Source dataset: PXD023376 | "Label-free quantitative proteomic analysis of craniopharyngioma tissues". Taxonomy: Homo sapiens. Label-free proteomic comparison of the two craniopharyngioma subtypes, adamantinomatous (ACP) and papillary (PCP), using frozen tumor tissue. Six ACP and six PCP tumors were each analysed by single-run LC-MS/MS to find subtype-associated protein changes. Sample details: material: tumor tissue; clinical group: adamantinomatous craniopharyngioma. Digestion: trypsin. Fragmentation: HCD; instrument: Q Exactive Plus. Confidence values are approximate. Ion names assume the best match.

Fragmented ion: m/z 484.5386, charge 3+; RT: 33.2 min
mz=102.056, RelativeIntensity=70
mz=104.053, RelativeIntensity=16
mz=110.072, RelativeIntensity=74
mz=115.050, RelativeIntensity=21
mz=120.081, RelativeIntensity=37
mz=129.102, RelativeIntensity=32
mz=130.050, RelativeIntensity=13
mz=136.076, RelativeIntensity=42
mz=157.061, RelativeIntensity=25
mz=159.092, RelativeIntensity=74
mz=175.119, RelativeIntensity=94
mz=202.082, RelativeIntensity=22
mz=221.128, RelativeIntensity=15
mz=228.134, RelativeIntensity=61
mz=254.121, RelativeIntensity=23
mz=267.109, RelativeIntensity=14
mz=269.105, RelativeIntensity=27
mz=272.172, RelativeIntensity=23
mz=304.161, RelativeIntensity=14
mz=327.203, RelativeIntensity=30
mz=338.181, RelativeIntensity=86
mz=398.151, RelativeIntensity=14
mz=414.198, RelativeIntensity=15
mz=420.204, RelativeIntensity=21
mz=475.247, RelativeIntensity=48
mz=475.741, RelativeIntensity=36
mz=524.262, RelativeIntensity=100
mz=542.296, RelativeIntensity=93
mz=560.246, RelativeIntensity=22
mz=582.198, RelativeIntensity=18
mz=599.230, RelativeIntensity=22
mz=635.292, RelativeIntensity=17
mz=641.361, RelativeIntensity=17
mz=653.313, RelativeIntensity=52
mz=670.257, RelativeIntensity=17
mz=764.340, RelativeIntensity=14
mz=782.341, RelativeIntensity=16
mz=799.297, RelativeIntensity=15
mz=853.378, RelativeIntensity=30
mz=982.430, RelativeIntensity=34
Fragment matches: 175.119 is y1 +R, 338.181 is y2 +Y, 524.262 is y3 +W, 653.313 is y4 +E, 782.341 is y5 +E, 853.378 is y6 +A, 982.430 is y7 +E, 560.246 is y8 2+ +H, 202.082 is b2 +SN, 599.230 is b5 +MHE, 670.257 is b6 +A, 799.297 is b7 +E, 254.121 is y3-NH3 2+, 635.292 is y4-H2O, 764.340 is y5-H2O, 582.198 is b5-NH3, 267.109 is int. HE, 269.105 is int. MH, 398.151 is int. MHE, 102.056 is E immonium, 104.053 is M immonium, 110.072 is H immonium, 136.076 is Y immonium, 159.092 is W immonium
What it could be:
1) SNMHEAEEWYR, high
PTMs: none
Molecular formula: C62H86N18O21S
Error: +0.3 ppm
Matched intensity: 65%
Bonds covered: 9 of 10
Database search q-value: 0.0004
Taxon: Homo sapiens
Order not fixed by the main ion series: S1-N2